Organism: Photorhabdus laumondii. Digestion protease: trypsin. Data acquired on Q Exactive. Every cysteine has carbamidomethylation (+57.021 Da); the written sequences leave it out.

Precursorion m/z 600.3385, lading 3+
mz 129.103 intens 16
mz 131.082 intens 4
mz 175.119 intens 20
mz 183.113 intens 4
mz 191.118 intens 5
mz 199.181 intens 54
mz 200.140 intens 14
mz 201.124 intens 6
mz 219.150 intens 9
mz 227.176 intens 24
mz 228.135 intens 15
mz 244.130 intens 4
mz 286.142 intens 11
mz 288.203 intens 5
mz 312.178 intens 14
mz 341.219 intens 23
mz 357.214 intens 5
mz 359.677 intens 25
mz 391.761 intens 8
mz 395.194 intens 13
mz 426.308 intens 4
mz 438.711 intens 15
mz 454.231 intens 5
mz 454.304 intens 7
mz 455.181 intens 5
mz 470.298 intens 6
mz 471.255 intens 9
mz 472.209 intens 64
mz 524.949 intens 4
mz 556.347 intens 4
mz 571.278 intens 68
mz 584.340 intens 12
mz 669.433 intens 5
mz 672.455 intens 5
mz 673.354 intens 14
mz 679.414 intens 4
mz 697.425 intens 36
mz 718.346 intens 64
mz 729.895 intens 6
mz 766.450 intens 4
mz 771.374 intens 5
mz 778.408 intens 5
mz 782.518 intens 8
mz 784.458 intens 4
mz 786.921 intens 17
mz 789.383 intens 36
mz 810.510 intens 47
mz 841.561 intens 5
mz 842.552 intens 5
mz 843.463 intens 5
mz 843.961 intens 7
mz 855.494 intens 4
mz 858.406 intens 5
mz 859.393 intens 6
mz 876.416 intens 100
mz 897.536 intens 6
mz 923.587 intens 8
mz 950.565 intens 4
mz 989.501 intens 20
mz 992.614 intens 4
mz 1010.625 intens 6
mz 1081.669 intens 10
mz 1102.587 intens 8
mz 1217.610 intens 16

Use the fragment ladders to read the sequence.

A neutral mass of 1797.994 Da follows from the precursor at m/z 600.3385 with charge 3+.

y ladder as read from the C-terminus, with water plus a proton (19.018) as the base:
y1 175.119: +156.101 = R
y2 312.178: +137.059 = H
y3 472.209: +160.031 = C(+57.02)
y4 571.278: +99.069 = V
y5 718.346: +147.068 = F
y6 789.383: +71.037 = A
y7 876.416: +87.033 = S
y8 989.501: +113.085 = L/I
y9 1102.587: +113.086 = L/I
y10 1217.610: +115.023 = D
Difference between MH+ and the last y ion: 581.39 = an open gap

b ladder (N-terminus first), start = proton (1.007):
b2 227.176: +226.169 = a mass that would fit L/I + L/I
b3 341.219: +114.043 = N
b4 454.304: +113.085 = L/I
b6 697.425: +243.121 = perhaps D + K, or R + S (order unknown)
b7 810.510: +113.085 = L/I
b8 923.587: +113.077 = L/I
b9 1010.625: +87.038 = S
b10 1081.669: +71.044 = A

Between the cleavages of b 454.304 and y 1217.610, by the precursor mass: 128.09 = K

Sequence with mass gaps: {226.169}NLKDLLSAFVCHR. Any L could be I.

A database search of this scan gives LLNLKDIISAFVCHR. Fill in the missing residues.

226.169 Da is LL, whose residues add up to 226.168.
Peptide mass: 1797.992 Da (calculated).

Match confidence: 0.99
Peak annotations: y1 +R at 175.12 | y2 +H at 312.18 | y3 +C at 472.21 | y4 +V at 571.28 | y4++ at 286.14 | y5 +F at 718.35 | y5++ at 359.68 | y6 +A at 789.38 | y6++ at 395.19 | y7 +S at 876.42 | y7++ at 438.71 | y8 +I at 989.50 | y9 +I at 1102.59 | y10 +D at 1217.61 | y11++ +K at 673.35 | y12++ +L at 729.90 | y13++ +N at 786.92 | y13+++ at 524.95 | y14++ +L at 843.46 | b2 +LL at 227.18 | b3 +N at 341.22 | b4 +L at 454.30 | b6 +KD at 697.43 | b7 +I at 810.51 | b8 +I at 923.59 | b9 +S at 1010.63 | b10 +A at 1081.67 | y3-NH3 at 455.18 | y7-H2O at 858.41 | y7-NH3 at 859.39 | y13-NH3++ at 778.41 | b6-H2O at 679.41 | b9-H2O at 992.61 | a2 at 199.18 | a4 at 426.31 | a6 at 669.43 | a7 at 782.52 | internal IS-H2O at 183.11 | internal LN-CO at 200.14 | internal IS at 201.12 | internal LN at 228.14 | internal KD at 244.13 | internal LKD at 357.21 | internal LKDI at 470.30 | internal NLKD at 471.26 | y14++ 13C at 843.96